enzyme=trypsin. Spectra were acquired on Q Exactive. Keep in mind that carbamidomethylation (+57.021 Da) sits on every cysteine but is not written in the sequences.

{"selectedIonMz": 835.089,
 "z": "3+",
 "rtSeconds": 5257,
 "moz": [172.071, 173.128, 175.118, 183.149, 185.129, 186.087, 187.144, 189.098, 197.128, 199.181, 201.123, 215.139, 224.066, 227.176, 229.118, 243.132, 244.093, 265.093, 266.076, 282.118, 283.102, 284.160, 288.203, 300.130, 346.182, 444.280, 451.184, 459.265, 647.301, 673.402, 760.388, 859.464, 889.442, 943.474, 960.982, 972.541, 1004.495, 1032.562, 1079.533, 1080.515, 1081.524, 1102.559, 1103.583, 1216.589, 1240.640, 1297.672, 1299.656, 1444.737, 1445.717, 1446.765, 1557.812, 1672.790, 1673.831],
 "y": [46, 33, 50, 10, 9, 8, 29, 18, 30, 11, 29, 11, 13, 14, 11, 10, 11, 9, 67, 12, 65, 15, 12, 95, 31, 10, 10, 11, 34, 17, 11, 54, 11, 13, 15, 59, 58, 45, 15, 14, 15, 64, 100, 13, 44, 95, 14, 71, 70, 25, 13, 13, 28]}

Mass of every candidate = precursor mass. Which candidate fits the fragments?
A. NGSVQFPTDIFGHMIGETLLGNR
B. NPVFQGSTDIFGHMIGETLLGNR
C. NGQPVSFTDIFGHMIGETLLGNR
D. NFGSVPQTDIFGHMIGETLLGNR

NGQPVSFTDIFGHMIGETLLGNR (C). A count of matched b and y ions gives 13 for A, 12 for B, 17 for C and 12 for D.

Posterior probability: 99%
Fragment annotation:
ion	m/z
b2	172.071
y1	175.118
int GQ	186.087
int TL-CO	187.144
int PV	197.128
int LL-CO	199.181
int DI-CO	201.123
int TL	215.139
int LL	227.176
int DI	229.118
b3-H2O	282.118
b3-NH3	283.102
int PVS	284.160
b3	300.130
y3	346.182
int SFTD	451.184
y4	459.265
int PVSFTD	647.301
y6	673.402
y8	859.464
y17^2	960.982
y9	972.541
y18^2	1004.495
b20^2	1079.533
y20^2	1102.559
y10	1103.583
y11	1240.640
y12	1297.672
y13	1444.737
y14	1557.812